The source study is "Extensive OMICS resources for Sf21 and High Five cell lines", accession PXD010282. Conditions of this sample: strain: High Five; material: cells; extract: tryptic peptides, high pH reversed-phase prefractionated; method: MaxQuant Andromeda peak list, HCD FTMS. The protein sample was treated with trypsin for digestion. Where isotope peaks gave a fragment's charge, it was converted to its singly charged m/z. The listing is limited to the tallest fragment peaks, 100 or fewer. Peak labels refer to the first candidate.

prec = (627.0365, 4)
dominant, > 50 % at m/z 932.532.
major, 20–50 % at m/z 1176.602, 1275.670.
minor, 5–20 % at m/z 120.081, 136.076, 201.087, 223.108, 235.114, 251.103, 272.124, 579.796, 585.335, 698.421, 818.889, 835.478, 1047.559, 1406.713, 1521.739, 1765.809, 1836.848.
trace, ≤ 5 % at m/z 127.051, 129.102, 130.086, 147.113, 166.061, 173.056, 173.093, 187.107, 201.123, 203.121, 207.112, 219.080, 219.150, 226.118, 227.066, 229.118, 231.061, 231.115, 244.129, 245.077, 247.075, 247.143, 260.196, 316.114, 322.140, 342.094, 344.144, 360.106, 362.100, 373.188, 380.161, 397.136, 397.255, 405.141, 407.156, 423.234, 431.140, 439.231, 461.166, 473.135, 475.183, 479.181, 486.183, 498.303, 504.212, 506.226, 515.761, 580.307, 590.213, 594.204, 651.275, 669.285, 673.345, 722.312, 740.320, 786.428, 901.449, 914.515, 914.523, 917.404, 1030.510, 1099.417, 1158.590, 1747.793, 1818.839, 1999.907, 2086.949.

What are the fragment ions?
147.113 is y1 +K, 260.196 is y2 +L, 397.255 is y3 +H, 498.303 is y4 +T, 585.335 is y5 +S, 698.421 is y6 +L, 835.478 is y7 +H, 932.532 is y8 +P, 1047.559 is y9 +D, 1176.602 is y10 +E, 1275.670 is y11 +V, 1406.713 is y12 +M, 1521.739 is y13 +D, 818.889 is y14 2+ +D, 1765.809 is y15 +E, 1836.848 is y16 +A, 1999.907 is y17 +Y, 2086.949 is y18 +S, 173.056 is b2 +GD, 272.124 is b3 +V, 506.226 is b5 +FS, 669.285 is b6 +Y, 740.320 is b7 +A, 1099.417 is b10 +EDD, 129.102 is y1-H2O, 130.086 is y1-NH3, 914.523 is y8-H2O, 1158.590 is y10-H2O, 579.796 is y10-H2O 2+, 1747.793 is y15-H2O, 1818.839 is y16-H2O, 651.275 is b6-H2O, 722.312 is b7-H2O, 244.129 is a3, 173.093 is int(AE-CO), 201.087 is int(AE), 201.123 is int(LS), 203.121 is int(MV-CO), 219.080 is int(DM-CO), 219.150 is int(VF-CO), 223.108 is int(SY-CO), 227.066 is int(ED-H2O), 229.118 is int(VE), 231.061 is int(DD), 231.115 is int(MV), 245.077 is int(ED), 247.075 is int(DM), 247.143 is int(VF), 251.103 is int(SY), 316.114 is int(AED), 322.140 is int(SYA), 342.094 is int(EDD-H2O), 344.144 is int(VED), 360.106 is int(EDD), 362.100 is int(DDM), 431.140 is int(AEDD), 439.231 is int(HLST), 475.183 is int(DMVE), 673.345 is int(PHLSTH), 120.081 is imm F, 136.076 is imm Y

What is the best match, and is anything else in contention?
  GDVFSYAEDDMVEDPHLSTHLK	high

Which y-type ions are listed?
y1, y2, y3, y4, y5, y6, y7, y8, y9, y10, y11, y12, y13, y14, y15, y16, y17 and y18.